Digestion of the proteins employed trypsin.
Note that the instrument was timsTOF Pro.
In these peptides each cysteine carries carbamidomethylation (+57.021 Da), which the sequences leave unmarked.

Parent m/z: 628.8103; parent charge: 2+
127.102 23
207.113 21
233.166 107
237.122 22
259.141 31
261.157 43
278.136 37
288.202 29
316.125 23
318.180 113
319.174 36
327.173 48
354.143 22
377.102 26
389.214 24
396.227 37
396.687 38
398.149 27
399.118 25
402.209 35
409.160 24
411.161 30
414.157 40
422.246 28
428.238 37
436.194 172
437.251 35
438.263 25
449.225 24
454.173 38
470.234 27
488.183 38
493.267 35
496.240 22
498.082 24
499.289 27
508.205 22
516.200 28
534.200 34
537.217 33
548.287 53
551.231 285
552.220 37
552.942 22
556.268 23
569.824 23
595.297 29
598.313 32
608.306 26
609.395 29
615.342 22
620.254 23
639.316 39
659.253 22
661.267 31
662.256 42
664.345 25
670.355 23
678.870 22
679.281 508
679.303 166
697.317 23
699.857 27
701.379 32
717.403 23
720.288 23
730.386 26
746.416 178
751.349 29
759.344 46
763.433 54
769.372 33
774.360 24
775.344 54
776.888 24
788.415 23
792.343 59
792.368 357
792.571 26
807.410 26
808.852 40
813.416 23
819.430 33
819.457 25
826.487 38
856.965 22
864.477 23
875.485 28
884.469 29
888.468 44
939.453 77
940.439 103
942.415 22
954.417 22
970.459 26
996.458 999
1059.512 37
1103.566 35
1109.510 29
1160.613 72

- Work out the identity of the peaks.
  436.194: y3 +CTR; 551.231: y4 +D; 679.281: y5 +Q; 792.368: y6 +L; 396.687: y6++; 996.458: y8 +GF; 261.157: b2 +FI; 318.180: b3 +G; 259.141: y2-NH3; 534.200: y4-NH3; 661.267: y5-H2O; 662.256: y5-NH3; 774.360: y6-H2O; 775.344: y6-NH3; 233.166: a2

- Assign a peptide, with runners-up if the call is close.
  - FIGFLQDCTR (99%)

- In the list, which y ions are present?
  y3, y4, y5, y6 and y8.

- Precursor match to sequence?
  Referenced to the computed m/z of 628.8082, the error is +3.3 ppm.

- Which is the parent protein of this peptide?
  ABC1 family protein C10F6.14c (SPAC10F6.14c, O42653), residues 447 to 456.

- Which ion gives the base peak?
  At m/z 996.458: y8, corresponding to the last 8 residues (GFLQDCTR), charge 1+.